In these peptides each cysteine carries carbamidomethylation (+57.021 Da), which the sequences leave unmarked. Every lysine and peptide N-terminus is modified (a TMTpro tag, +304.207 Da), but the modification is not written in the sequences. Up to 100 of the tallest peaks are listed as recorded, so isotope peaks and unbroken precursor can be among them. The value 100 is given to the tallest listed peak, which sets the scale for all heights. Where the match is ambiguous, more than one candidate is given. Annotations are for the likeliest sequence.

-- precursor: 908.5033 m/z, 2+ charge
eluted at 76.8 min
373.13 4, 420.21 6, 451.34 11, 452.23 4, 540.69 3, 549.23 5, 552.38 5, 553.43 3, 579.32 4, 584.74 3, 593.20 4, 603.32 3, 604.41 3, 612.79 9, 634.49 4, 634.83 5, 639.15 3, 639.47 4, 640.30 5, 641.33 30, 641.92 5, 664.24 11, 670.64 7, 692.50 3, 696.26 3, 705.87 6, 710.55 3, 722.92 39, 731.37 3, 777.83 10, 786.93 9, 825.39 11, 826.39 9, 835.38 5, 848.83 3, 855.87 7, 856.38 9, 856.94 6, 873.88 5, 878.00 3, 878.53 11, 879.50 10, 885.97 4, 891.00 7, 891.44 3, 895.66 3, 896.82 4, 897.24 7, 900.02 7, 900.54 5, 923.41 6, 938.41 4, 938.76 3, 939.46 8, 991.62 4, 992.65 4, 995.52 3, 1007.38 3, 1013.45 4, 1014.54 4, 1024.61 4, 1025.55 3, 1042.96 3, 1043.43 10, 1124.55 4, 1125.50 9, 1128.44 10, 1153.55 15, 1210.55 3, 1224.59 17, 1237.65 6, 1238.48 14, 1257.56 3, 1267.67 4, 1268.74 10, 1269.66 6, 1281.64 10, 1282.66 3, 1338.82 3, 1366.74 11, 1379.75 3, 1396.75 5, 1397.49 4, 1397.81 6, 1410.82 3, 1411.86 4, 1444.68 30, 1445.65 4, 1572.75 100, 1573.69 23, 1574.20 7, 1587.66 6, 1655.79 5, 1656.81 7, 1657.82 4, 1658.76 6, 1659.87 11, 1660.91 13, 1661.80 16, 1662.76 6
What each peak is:
  420.21 b1
  451.34 y1
  452.23 y1 13C
  549.23 b2
  579.32 y2
  692.50 y3
  696.26 b3
  825.39 b4
  878.53 y5
  938.41 b5
  991.62 y6
  995.52 b6
  1124.55 b7
  1237.65 b8
  1267.67 y8
  1379.75 y9-NH3
  1396.75 y9
Leading candidate: DEFEIGELQK (prob. 90%)
Modified residues: only the fixed ones
Share of listed intensity explained: 11%
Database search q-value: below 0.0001
Measured neutral mass: 1814.992 Da

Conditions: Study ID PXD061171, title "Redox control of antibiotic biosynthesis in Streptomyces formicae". Sampled organism(s): Streptomyces formicae. Sample details: material: whole-cell biomass; medium: SFM agar; time: 5 days growth. Cleavage enzyme: trypsin. Fragmentation by CID; spectra measured on Orbitrap Eclipse. MS2 resolution: low (0.5 m/z tolerance).